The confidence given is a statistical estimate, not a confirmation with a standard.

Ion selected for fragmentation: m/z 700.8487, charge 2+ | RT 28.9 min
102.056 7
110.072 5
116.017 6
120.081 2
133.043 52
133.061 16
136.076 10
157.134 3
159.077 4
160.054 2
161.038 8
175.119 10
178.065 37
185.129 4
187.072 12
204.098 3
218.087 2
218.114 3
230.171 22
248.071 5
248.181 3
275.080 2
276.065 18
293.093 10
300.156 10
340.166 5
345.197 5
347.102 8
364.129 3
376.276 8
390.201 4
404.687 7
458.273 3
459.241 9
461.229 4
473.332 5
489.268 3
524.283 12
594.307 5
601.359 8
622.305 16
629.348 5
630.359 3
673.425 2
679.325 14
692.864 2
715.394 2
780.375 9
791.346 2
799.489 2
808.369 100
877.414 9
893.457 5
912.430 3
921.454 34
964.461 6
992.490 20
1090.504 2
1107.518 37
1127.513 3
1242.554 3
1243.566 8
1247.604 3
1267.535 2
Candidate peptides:
1. [+229.1629]-C[+57.0215]VIC[+57.0215]DSYVR	moderate
Ions assigned:
102.056 7 ?
110.072 5 ?
116.017 6 ?
120.081 2 ?
133.043 52 imm C(cam)
133.061 16 ?
136.076 10 imm Y
157.134 3 ?
159.077 4 ?
160.054 2 ?
161.038 8 ?
175.119 10 y1
178.065 37 ?
185.129 4 ?
187.072 12 ?
204.098 3 ?
218.087 2 ?
218.114 3 ?
230.171 22 intact tag
248.071 5 ?
248.181 3 ?
275.080 2 ?
276.065 18 ?
293.093 10 ?
300.156 10 ?
340.166 5 ?
345.197 5 ?
347.102 8 ?
364.129 3 ?
376.276 8 ?
390.201 4 b1
404.687 7 ?
458.273 3 ?
459.241 9 ?
461.229 4 ?
473.332 5 ?
489.268 3 b2
524.283 12 y4
594.307 5 ?
601.359 8 ?
622.305 16 ?
629.348 5 ?
630.359 3 ?
673.425 2 ?
679.325 14 ?
692.864 2 ?
715.394 2 ?
780.375 9 ?
791.346 2 ?
799.489 2 ?
808.369 100 ?
877.414 9 b5
893.457 5 ?
912.430 3 y7
921.454 34 ?
964.461 6 b6
992.490 20 ?
1090.504 2 ?
1107.518 37 ?
1127.513 3 b7
1242.554 3 ?
1243.566 8 ?
1247.604 3 ?
1267.535 2 ?

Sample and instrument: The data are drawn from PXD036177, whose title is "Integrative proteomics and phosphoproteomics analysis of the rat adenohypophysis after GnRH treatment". Sample: Rattus norvegicus. Experimental condition: material: adenohypophysis; multiplexed conditions: negative control and GnRH (gonadorelin) treated. Protein digestion was performed with trypsin. Spectra from Q Exactive HF, fragmentation method HCD.